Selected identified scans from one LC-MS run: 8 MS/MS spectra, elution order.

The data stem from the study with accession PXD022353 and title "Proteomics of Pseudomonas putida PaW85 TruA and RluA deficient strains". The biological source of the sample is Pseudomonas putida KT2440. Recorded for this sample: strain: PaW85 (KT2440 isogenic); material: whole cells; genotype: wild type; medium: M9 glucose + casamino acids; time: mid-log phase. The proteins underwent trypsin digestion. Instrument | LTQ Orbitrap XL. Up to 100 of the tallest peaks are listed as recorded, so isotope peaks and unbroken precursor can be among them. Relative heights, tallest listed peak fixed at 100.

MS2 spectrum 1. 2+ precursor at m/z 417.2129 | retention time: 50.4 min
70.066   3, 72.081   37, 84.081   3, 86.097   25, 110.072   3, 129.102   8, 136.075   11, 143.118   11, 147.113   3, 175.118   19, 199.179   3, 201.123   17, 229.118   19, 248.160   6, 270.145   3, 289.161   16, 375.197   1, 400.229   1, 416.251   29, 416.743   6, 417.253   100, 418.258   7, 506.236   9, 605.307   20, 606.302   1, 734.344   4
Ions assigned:
175.118 → y1
375.197 → y3
506.236 → y4
605.307 → y5
734.344 → y6
229.118 → b2
201.123 → a2
72.081 → V immonium
Plausible peptides:
1. VEVMAER	high
PTMs: none
Calculated mass: 832.4113 Da
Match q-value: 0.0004

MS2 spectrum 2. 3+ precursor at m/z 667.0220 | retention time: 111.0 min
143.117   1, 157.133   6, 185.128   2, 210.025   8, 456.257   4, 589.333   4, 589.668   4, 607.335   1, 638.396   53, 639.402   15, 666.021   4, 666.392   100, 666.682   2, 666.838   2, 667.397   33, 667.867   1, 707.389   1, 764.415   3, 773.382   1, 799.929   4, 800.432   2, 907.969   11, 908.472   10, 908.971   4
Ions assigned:
607.335 → y10²⁺
707.389 → y12²⁺
764.415 → y13²⁺
907.969 → y16²⁺
185.128 → b2
799.929 → b15²⁺
157.133 → a2
800.432 → b15²⁺ 13C
908.472 → y16²⁺ 13C
908.971 → y16²⁺ 13C2
Plausible peptides:
1. ALSEANSLIINSQTRPER	fairly high
PTMs: none
Calculated mass: 1998.0494 Da
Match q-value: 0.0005

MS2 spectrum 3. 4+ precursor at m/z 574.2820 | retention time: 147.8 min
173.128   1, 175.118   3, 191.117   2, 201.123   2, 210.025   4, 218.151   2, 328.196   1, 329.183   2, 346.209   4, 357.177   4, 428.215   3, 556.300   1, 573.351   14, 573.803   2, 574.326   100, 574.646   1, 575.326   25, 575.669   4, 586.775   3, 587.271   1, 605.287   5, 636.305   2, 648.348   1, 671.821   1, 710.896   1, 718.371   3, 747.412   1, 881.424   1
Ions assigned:
605.287 → y6
718.371 → y7
881.424 → y8
586.775 → b12²⁺
636.305 → b13²⁺
671.821 → b14²⁺
357.177 → b7-H2O²⁺
173.128 → internal LS-CO
201.123 → internal LS
Plausible peptides:
1. KGDKGMNASPEGVAAYLSENAGK	fairly high
PTMs: none
Calculated mass: 2293.1009 Da
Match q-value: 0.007

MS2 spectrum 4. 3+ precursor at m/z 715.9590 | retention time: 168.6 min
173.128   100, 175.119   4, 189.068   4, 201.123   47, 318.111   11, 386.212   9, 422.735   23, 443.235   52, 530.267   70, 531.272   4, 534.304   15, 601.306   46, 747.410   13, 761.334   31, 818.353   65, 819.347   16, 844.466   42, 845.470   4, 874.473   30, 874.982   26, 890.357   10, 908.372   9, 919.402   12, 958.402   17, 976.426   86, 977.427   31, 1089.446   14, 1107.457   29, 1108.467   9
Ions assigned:
175.119 → y1
386.212 → y3
443.235 → y4
530.267 → y5
601.306 → y6
761.334 → y7
818.353 → y8
919.402 → y9
976.426 → y10
1107.457 → y11
201.123 → b2
908.372 → b9
1089.446 → y11-H2O
890.357 → b9-H2O
173.128 → a2
189.068 → internal MG
318.111 → internal MGE
531.272 → y5 13C
977.427 → y10 13C
1108.467 → y11 13C
Plausible peptides:
1. TVMGEMGMAMMGTGC(+57.02)ASGPNR	high
PTMs: carbamidomethylation on C15
Calculated mass: 2144.8604 Da
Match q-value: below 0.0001

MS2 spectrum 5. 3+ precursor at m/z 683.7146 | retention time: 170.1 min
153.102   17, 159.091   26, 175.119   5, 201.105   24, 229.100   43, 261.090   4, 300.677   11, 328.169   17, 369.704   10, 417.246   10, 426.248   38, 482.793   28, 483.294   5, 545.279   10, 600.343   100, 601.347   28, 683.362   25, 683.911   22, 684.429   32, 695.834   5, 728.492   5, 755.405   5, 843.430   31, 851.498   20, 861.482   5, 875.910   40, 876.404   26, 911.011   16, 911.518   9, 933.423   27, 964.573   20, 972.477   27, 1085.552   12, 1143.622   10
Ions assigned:
175.119 → y1
600.343 → y6
300.677 → y6²⁺
843.430 → y8
972.477 → y9
1085.552 → y10
369.704 → b6²⁺
851.498 → b7
426.248 → b7²⁺
964.573 → b8
482.793 → b8²⁺
417.246 → b7-H2O²⁺
483.294 → b8²⁺ 13C
601.347 → y6 13C
Plausible peptides:
1. MRHIISLLLENEPGALSR	fairly high
PTMs: none
Calculated mass: 2048.1201 Da
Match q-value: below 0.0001

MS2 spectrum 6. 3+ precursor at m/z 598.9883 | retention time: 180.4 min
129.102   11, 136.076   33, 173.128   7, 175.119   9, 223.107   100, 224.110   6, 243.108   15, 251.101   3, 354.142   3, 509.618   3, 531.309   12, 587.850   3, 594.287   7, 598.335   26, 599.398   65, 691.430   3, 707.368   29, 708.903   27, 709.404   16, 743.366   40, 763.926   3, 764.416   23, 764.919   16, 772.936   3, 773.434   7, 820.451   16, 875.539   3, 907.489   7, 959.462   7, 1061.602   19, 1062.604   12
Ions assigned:
691.430 → y5
875.539 → y7
1061.602 → y9
531.309 → y9²⁺
587.850 → y10²⁺
708.903 → y13²⁺
772.936 → y14²⁺
251.101 → b2
129.102 → y1-H2O
763.926 → y14-H2O²⁺
764.416 → y14-NH3²⁺
223.107 → a2
243.108 → internal QGG
136.076 → Y immonium
224.110 → a2 13C
709.404 → y13²⁺ 13C
764.919 → y14-NH3²⁺ 13C
1062.604 → y9 13C
Plausible peptides:
1. SYQGGQLGEALQLFRK	fairly high
PTMs: none
Calculated mass: 1793.9424 Da
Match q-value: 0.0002

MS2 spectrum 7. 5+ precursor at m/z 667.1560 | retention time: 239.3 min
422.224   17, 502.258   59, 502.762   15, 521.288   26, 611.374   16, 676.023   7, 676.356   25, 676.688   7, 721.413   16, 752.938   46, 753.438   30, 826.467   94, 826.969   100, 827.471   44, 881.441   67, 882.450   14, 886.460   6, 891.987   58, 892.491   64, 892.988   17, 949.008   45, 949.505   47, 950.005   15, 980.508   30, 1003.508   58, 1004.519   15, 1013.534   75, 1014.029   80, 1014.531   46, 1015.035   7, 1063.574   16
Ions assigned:
422.224 → y4
521.288 → y5
721.413 → y7
881.441 → y8
980.508 → y9
611.374 → b10²⁺
752.938 → b13²⁺
826.467 → b14²⁺
891.987 → b15²⁺
949.008 → b16²⁺
1013.534 → b17²⁺
676.023 → b17³⁺
753.438 → b13²⁺ 13C
826.969 → b14²⁺ 13C
827.471 → b14²⁺ 13C2
882.450 → y8 13C
892.491 → b15²⁺ 13C
892.988 → b15²⁺ 13C2
949.505 → b16²⁺ 13C
950.005 → b16²⁺ 13C2
1014.029 → b17²⁺ 13C
1014.531 → b17²⁺ 13C2
1015.035 → b17²⁺ 13C3
Plausible peptides:
1. LIDRPIRPLFPEGFMNEVQVVC(+57.02)TVVSTSK	fairly high
PTMs: carbamidomethylation on C22
Calculated mass: 3330.7468 Da
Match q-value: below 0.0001

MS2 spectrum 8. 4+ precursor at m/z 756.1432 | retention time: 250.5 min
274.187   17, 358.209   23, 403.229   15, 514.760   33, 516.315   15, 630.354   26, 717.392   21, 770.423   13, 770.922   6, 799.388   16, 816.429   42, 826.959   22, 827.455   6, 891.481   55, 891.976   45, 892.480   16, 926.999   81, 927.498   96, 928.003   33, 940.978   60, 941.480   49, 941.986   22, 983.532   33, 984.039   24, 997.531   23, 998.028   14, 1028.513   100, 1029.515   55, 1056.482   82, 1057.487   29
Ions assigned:
274.187 → y2
403.229 → y3
516.315 → y4
630.354 → y5
816.429 → y6
1028.513 → y8
514.760 → y8²⁺
770.423 → y12²⁺
826.959 → y13²⁺
891.481 → y14²⁺
926.999 → y15²⁺
983.532 → y16²⁺
1056.482 → b10
940.978 → b17²⁺
997.531 → b18²⁺
770.922 → y12²⁺ 13C
827.455 → y13²⁺ 13C
891.976 → y14²⁺ 13C
892.480 → y14²⁺ 13C2
927.498 → y15²⁺ 13C
928.003 → y15²⁺ 13C2
941.480 → b17²⁺ 13C
941.986 → b17²⁺ 13C2
984.039 → y16²⁺ 13C
998.028 → b18²⁺ 13C
1029.515 → y8 13C
1057.487 → b10 13C
Plausible peptides:
1. ADAPKVTDEELAELIREIPDWNIEVR	fairly high
PTMs: none
Calculated mass: 3020.5455 Da
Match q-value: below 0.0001